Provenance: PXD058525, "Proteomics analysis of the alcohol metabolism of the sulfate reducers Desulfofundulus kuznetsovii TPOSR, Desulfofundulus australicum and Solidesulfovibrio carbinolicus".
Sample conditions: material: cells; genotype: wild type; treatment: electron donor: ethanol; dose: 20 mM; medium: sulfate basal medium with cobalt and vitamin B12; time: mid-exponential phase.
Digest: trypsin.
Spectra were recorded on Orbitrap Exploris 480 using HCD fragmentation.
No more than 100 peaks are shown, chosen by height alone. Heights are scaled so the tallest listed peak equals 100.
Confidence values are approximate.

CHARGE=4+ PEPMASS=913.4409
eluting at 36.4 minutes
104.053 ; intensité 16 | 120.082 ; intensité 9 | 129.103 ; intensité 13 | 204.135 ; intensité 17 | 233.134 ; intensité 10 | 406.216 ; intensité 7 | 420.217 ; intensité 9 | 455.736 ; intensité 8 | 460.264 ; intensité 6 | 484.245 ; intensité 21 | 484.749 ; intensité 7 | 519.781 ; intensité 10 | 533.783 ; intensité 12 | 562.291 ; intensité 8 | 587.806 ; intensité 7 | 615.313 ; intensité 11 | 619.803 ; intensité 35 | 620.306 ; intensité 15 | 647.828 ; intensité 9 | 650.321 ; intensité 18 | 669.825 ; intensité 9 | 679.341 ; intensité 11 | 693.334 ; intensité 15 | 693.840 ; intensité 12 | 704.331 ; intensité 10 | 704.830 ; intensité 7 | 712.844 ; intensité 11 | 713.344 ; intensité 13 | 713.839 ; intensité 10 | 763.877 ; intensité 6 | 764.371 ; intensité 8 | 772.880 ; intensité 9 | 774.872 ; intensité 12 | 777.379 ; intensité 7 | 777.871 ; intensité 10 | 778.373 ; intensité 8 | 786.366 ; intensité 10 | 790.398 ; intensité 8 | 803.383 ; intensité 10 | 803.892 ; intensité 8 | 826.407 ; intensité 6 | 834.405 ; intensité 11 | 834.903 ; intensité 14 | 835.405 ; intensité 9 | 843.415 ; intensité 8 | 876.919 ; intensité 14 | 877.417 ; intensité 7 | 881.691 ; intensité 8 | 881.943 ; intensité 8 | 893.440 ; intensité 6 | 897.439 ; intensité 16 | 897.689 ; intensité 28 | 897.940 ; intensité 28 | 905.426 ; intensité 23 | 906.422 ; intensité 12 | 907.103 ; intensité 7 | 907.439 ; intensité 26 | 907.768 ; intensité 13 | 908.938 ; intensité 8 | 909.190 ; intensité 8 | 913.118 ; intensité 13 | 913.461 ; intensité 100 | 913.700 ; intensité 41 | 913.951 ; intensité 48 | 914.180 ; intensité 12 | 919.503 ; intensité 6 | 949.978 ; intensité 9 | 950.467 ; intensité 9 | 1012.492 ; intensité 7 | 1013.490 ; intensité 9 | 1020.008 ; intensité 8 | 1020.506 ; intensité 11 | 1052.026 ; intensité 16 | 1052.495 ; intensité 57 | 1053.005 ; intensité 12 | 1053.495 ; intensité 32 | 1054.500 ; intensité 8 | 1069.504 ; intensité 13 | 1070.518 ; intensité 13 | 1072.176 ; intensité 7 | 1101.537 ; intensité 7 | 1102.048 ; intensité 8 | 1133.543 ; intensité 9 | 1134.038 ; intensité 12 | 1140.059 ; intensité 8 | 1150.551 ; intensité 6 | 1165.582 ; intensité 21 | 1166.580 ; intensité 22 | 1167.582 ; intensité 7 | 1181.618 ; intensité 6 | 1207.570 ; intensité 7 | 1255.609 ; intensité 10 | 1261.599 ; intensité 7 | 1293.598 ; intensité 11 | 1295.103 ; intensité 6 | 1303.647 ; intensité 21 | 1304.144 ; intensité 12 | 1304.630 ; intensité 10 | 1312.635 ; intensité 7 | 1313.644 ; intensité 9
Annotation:
- imm M, 104.053
- imm F, 120.082
- y1-H2O, 129.103
- y2, 204.135
- a2, 233.134
- b7++, 420.217
- b8++, 455.736
- y8++, 460.264
- b9++, 484.245
- b9++ iso1, 484.749
- b10++, 533.783
- b11++, 562.291
- b12++, 619.803
- b12++ iso1, 620.306
- y6, 650.321
- b13++, 693.334
- b13++ iso1, 693.840
- b14++, 774.872
- b21+++, 786.366
- b15++, 803.383
- b15++ iso1, 803.892
- b8-NH3, 893.440
- prec-CH4SO++++, 897.439
- prec-CH4SO++++ iso1, 897.689
- prec-CH4SO++++ iso2, 897.940
- prec-H2O++++, 908.938
- prec-NH3++++, 909.190
- y8, 919.503
- y16++, 949.978
- b9-NH3, 950.467
- y19-CH4SO++, 1101.537
- y19-CH4SO++ iso1, 1102.048
- y19++, 1133.543
- y19++ iso1, 1134.038
- y10, 1181.618
Likeliest peptide: M[+15.9949]IIGRDHAGVGDFYGM[+15.9949]FEAQEIFDRIPYADGK
Certainty: high
Formula: C163H240N42O50S2
Monoisotopic mass: 3649.6970 Da
Bond coverage: 15 of 31
Residues the ladder does not order: M1-H7, F17-E21, F23-D24, R25-I26, P27-D30, G31-K32
Looks chimeric with: MPMVRPNWGPGNSFLFDDSQELAK, 3+, precursor 912.77. Ions: b5 615.313, y7 790.398, b7 826.407, y8 905.426, b8 1012.492, y9 1052.495, y10 1165.582